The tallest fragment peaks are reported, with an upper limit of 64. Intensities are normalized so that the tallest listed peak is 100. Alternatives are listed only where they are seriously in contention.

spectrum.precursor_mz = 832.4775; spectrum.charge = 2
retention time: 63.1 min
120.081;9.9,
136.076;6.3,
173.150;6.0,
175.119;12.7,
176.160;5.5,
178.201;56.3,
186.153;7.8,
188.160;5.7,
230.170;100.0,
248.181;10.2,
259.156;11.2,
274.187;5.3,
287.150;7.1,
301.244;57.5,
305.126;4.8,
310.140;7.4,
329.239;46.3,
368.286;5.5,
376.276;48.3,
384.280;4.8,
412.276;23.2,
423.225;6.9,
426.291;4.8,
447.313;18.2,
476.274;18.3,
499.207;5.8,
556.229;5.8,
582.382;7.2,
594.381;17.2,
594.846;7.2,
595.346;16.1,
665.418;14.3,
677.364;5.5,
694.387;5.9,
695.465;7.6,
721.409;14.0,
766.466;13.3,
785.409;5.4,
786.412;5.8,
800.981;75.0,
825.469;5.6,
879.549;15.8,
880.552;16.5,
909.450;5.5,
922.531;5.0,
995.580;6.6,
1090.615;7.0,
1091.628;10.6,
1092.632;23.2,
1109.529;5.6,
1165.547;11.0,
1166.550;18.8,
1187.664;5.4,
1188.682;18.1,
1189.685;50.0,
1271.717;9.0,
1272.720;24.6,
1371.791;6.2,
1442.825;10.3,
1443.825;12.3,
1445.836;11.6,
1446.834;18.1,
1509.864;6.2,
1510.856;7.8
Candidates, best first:
* [TMT6plex]-VM[Oxidation]PPDLTAFAK[TMT6plex] (0.99)
Precursor mass error: -1.0 ppm
Bonds covered: 9 of 10
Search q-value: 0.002
From protein: Glutamate--cysteine ligase regulatory subunit (Gclm, O09172)
Protein positions: 195-205
Species: Mus musculus
Measured neutral mass: 1662.940 Da
Peptide ends: one end was not made by the enzyme
Matched peaks: 230.170: intact tag | 301.244: a1 | 376.276: y1 | 329.239: b1 | 412.276: b2-CH4SO | 476.274: b2 | 447.313: y2 | 1188.682: y9 | 594.381: y3 | 880.552: y6 isotope | 879.549: y6 | 665.418: y4 | 721.409: b5-CH4SO | 766.466: y5 | 1091.628: y8 | 120.081: imm(F) | 1271.717: y10-CH4SO | 310.140: int. PPD | 594.846: y9^2+ | 423.225: int. PPDL | 785.409: b5

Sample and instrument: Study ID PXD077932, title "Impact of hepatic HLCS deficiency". The analysed material came from Mus musculus. Conditions of this sample: run type: fraction series; material: liver; genotype: Hlcs floxed; time: 24 h fasted; tmt mix: eGFP-injected control and iCre-injected Hlcs liver knockout; fraction: 11. Digest: trypsin. Measured on Orbitrap Fusion Lumos (HCD).